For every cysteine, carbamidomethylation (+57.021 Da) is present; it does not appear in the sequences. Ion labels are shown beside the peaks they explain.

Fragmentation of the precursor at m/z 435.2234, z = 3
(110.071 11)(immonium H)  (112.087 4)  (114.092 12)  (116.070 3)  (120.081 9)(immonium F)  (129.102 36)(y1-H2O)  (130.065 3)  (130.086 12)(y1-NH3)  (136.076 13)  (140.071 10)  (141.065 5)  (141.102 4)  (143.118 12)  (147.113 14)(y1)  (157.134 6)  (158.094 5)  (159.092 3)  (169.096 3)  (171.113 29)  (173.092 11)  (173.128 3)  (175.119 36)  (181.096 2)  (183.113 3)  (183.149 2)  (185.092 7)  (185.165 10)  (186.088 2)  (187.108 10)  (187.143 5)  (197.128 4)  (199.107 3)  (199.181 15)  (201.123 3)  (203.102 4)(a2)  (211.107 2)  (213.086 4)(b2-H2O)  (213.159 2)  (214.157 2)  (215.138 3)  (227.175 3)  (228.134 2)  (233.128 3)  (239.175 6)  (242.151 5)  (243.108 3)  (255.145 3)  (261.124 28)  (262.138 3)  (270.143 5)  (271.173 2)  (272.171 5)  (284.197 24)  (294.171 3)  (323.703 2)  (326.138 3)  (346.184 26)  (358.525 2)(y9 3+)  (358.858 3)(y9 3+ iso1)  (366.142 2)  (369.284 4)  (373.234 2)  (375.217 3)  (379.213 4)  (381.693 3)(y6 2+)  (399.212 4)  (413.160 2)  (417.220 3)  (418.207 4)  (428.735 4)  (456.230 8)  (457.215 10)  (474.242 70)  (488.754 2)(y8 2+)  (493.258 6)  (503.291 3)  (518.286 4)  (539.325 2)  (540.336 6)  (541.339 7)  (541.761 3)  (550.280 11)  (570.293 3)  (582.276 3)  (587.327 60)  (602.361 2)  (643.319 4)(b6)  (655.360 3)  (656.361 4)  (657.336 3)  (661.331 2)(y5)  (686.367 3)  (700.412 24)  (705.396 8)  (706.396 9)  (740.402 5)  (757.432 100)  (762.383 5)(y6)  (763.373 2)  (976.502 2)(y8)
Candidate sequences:
  ETPTLTHETFK (fairly high)
Formula: C58H90N14O20; Calculated mass: 1302.6456 Da; Precursor error: +2.1 ppm; Cleavages seen: 5 of 10; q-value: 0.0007; From protein: Ectonucleoside triphosphate diphosphohydrolase 6 (ENTPD6, O75354); Residues: 126-136; Observed mass: 1302.648 Da

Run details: The sample under study is from Homo sapiens. Proteins were proteolysed with trypsin. Recorded on Q Exactive HF.